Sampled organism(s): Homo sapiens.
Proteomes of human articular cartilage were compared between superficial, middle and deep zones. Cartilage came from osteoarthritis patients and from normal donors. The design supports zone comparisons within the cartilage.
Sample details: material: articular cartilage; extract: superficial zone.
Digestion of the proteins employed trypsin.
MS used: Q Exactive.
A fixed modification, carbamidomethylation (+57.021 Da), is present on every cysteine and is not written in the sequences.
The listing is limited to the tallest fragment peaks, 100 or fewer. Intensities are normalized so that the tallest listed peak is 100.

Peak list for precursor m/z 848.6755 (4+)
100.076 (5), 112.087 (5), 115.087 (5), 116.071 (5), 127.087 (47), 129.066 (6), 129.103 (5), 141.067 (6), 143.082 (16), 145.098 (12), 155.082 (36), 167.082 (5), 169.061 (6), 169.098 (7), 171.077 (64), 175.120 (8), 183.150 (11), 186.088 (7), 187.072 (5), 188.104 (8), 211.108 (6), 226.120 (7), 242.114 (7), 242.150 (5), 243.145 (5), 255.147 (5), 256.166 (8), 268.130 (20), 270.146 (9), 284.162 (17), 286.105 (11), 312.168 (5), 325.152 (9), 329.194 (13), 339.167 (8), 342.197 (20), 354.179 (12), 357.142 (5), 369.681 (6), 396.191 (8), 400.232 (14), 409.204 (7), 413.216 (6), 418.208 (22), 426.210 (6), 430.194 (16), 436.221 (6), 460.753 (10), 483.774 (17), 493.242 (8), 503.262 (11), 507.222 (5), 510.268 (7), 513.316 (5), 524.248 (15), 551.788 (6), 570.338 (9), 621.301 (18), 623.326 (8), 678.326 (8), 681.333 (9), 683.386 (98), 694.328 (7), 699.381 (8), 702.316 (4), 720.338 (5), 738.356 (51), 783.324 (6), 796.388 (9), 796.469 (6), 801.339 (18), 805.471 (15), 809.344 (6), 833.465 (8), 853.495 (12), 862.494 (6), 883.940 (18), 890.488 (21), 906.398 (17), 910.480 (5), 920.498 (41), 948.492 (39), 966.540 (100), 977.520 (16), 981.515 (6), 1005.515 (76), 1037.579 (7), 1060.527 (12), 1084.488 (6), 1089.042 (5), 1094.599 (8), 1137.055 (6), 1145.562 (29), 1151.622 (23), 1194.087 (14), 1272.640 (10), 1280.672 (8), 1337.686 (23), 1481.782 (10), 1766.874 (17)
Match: DGPRGPTGPIGPP[Oxidation]GP[Oxidation]AGQP[Oxidation]GDKGEGGAP[Oxidation]GLP[Oxidation]GIAGPR (confidence 0.70); something unlisted (confidence 0.30)
Matched peaks:
- 112.087: imm. R-NH3
- 127.087: internal GP-CO
- 129.066: internal AG
- 143.082: internal P[Oxidation]G-CO
- 155.082: internal GP
- 169.061: internal GE-H2O
- 171.077: internal P[Oxidation]G
- 175.120: y1
- 186.088: internal GQ
- 187.072: internal GE
- 211.108: internal PP[Oxidation]
- 226.120: internal AGP
- 242.114: a3
- 242.150: internal GIA
- 255.147: y2-NH3
- 268.130: internal GPP[Oxidation]
- 284.162: internal P[Oxidation]GL
- 286.105: internal P[Oxidation]GD
- 312.168: y3-NH3
- 325.152: internal GPP[Oxidation]G
- 329.194: y3
- 342.197: y7++
- 369.681: b8++
- 400.232: y4
- 409.204: b9-H2O++
- 418.208: b9++
- 426.210: b4
- 430.194: internal DKGE
- 483.774: y10++
- 503.262: b11++
- 513.316: y5
- 551.788: b12++
- 570.338: y6
- 681.333: b7
- 683.386: y7
- 738.356: b8
- 796.388: y26+++
- 796.469: y8
- 853.495: y9
- 920.498: a10
- 948.492: b10
- 966.540: y10
- 977.520: a11
- 1005.515: b11
- 1037.579: y11
- 1060.527: y23++
- 1089.042: y24++
- 1094.599: y12
- 1137.055: y25-NH3++
- 1145.562: y25++
- 1151.622: y13
- 1194.087: y26++
- 1272.640: b14
- 1280.672: y14
- 1337.686: y15